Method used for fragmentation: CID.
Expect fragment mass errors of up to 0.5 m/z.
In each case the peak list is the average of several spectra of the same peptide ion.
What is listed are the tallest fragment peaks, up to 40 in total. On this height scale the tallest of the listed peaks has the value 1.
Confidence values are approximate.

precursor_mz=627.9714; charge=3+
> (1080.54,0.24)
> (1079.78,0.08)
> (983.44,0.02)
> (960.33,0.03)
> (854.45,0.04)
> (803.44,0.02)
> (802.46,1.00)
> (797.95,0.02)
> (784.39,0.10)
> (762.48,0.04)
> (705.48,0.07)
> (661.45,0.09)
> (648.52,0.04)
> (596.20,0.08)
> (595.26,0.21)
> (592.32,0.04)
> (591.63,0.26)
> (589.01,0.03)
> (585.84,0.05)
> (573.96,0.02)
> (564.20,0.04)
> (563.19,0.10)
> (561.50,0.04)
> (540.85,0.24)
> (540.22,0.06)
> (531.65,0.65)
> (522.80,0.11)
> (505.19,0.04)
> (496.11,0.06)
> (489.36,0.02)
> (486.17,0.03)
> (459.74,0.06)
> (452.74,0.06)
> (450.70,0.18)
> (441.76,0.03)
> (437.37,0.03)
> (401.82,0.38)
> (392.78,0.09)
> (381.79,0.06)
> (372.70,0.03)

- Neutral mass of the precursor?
  The calculation (m/z − 1.00728) × 3 returns 1880.892 Da.

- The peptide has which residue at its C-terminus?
  R, that is, arginine.

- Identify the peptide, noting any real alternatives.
  (tmt)-C(cam)VTATC(cam)SAPGSGDTLR - 99%

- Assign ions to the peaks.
  y8-H2O^2 392.78 | y8^2 401.82 | y9^2 437.37 | b2 489.36 | b8-H2O^2 531.65 | b8^2 540.85 | y6 648.52 | b4 661.45 | y7 705.48 | b5 762.48 | b14^2 797.95 | y8 802.46 | y8 13C 803.44 | b15^2 854.45 | b8 1080.54

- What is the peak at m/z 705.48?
  The peak at m/z 705.48 is y7: the last 7 residues (GSGDTLR), charge 1+.